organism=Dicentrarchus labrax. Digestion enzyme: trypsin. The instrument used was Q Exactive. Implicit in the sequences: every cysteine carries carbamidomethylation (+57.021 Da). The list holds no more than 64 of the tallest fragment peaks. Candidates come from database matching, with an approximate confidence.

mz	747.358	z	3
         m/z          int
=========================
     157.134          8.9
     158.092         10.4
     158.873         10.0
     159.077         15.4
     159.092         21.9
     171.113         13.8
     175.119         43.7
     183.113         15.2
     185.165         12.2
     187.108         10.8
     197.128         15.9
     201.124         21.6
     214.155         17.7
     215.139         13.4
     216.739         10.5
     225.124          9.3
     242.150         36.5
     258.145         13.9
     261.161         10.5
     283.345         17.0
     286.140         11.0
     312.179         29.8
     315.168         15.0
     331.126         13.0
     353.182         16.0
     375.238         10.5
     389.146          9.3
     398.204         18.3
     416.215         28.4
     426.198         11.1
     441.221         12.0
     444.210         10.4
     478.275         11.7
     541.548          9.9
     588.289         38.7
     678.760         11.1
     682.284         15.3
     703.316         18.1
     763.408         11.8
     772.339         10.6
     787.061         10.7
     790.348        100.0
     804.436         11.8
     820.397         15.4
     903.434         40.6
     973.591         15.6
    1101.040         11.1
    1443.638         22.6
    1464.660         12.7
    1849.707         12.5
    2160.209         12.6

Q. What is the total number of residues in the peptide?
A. Residue count: 19.

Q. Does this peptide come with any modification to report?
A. Negative.

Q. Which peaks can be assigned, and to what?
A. y1 +R at 175.119, y2 +H at 312.179, y3 +E at 441.221, y4 +F at 588.289, y5 +D at 703.316, y6 +S at 790.348, y7 +I at 903.434, b2 +TG at 159.077, b4 +DG at 331.126, b5 +L at 444.210, y1-NH3 at 158.092, y6-H2O at 772.339, b5-H2O at 426.198, a5 at 416.215, int. GL at 171.113, int. IS-H2O at 183.113, int. IS at 201.124, int. IQ-CO at 214.155, int. IQ at 242.150, int. FI at 261.161, int. DGL at 286.140

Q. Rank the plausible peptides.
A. TGDGLIQLYDNFISDFEHR (prob. 0.99)

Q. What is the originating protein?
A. 26S proteasome non-ATPase regulatory subunit 13 (psmd13, A0A8C4I254), residues 54 to 72.